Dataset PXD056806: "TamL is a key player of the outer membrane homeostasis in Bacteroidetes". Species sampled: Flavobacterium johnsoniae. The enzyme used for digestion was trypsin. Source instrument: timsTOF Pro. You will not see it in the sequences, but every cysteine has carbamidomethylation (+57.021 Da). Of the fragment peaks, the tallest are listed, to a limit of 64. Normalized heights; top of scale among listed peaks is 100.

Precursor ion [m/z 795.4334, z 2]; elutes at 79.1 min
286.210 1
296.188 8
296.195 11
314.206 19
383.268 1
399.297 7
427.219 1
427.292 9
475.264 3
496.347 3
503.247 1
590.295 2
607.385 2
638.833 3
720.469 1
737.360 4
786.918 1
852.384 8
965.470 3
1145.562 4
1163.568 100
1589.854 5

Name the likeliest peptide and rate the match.
LSLLPTLDFDAAASR [confident]

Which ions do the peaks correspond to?
y5 = 475.26, y6 = 590.30, y7 = 737.36, y8 = 852.38, y9 = 965.47, y11 = 1163.57, y12++ = 638.83, b3 = 314.21, b4 = 427.29, y11-H2O = 1145.56, b3-H2O = 296.20, b6-H2O = 607.39, b7-H2O = 720.47, a3 = 286.21, a4 = 399.30, prec-NH3++ = 786.92, prec = 1589.85, PTLD internal = 427.22

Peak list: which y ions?
y5, y6, y7, y8, y9, y11 and y12.